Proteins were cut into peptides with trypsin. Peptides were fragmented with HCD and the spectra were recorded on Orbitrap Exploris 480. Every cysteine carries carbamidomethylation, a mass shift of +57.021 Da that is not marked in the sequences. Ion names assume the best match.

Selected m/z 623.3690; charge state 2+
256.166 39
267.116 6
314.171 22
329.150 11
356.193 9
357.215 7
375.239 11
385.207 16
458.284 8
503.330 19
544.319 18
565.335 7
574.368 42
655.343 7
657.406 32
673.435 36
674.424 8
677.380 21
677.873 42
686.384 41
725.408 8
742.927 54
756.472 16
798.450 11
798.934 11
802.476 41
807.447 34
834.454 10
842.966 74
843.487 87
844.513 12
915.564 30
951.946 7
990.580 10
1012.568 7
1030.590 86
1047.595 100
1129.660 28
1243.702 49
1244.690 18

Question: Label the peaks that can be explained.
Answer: 544.319 y4, 657.406 y5, 756.472 y6, 990.580 y8, 1047.595 y9, 256.166 b3

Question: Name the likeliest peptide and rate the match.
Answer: VVGFSVIQIQR (0.99)
Probably mixed in: ALAELQNVDLEVASLRK, 3+, precursor 623.69. Ions: 385.207 b4, 503.330 y4, 574.368 y5, 673.435 y6, 802.476 y7, 915.564 y8, 1030.590 y9, 1129.660 y10, 1243.702 y11